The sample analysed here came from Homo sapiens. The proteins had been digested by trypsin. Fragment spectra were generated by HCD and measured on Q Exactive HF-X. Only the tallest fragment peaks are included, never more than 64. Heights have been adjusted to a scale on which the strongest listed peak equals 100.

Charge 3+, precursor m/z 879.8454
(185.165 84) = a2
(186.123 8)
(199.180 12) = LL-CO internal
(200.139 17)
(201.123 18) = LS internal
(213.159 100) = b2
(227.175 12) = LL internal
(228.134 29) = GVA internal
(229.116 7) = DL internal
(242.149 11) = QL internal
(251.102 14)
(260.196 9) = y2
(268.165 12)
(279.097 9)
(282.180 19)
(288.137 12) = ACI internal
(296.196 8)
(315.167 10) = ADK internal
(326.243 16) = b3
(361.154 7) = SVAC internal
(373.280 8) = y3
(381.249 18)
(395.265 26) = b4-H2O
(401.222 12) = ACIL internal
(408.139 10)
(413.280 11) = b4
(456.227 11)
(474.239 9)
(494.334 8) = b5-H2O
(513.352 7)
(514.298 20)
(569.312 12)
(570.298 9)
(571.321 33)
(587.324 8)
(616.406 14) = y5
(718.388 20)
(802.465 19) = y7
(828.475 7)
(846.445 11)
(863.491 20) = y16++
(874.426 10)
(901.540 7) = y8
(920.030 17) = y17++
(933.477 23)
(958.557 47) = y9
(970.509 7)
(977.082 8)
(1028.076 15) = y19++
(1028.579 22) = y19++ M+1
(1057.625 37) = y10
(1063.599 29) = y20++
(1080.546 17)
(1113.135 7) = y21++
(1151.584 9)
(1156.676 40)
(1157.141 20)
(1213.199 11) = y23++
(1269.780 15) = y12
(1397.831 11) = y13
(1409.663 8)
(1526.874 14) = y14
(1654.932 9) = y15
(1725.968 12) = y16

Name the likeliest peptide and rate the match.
{"VLLSVACILAQEQLVVGVADKDLLK": "99%"}

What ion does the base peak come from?
The peak at m/z 213.159 is b2: the first 2 residues (VL), charge 1+.

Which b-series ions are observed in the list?
b2, b3 and b4.

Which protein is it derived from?
Bifunctional coenzyme A synthase (COASY, Q13057), residues 209 to 233.